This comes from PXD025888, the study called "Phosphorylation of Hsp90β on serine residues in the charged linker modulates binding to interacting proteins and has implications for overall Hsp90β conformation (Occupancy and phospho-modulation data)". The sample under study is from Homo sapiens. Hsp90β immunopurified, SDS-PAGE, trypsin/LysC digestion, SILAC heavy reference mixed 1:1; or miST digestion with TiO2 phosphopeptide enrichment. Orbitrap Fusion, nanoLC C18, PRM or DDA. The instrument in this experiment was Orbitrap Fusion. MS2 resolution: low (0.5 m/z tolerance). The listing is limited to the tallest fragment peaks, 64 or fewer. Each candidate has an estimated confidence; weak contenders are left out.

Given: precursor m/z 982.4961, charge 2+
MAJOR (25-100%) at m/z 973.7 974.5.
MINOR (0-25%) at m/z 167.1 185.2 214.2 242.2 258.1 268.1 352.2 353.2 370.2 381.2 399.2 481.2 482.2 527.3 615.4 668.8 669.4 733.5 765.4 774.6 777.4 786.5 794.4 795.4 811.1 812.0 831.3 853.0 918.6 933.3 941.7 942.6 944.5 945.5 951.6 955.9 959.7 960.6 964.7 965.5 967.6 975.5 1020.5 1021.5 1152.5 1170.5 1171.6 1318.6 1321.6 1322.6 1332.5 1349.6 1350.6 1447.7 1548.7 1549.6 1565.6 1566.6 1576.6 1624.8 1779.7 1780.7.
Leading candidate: QLQEER[+10.0083]PELSESELTR[+10.0083] (confidence 99%)
Formula: C68[13C]12H134N16[15N]8O32 | Mass error: +0.8 ppm | Explained intensity: 65% | Backbone bonds with an ion: 10 of 15 | Protein match: Nucleolar transcription factor 1 (UBTF, P17480) | Location: 424-439 | Taxon: Homo sapiens | Observed mass: 1962.978 Da
Fragment assignments:
m/z 185.2: y1+
m/z 214.2: a2+
m/z 242.2: b2+
m/z 268.1: y2-H2O+
m/z 353.2: b3-NH3+
m/z 370.2: b3+
m/z 399.2: y3+
m/z 481.2: b4-H2O+
m/z 482.2: b4-NH3+
m/z 615.4: y5+
m/z 668.8: y11++
m/z 733.5: y12++
m/z 777.4: b6-NH3+
m/z 794.4: b6+
m/z 795.4: b6+ M+1
m/z 831.3: y7+
m/z 944.5: y8+
m/z 945.5: y8+ M+1
m/z 973.7: precursor-H2O++
m/z 1020.5: b8+
m/z 1021.5: b8+ M+1
m/z 1170.5: y10+
m/z 1171.6: y10+ M+1
m/z 1321.6: a11+
m/z 1349.6: b11+
m/z 1350.6: b11+ M+1
m/z 1565.6: b13+
m/z 1566.6: b13+ M+1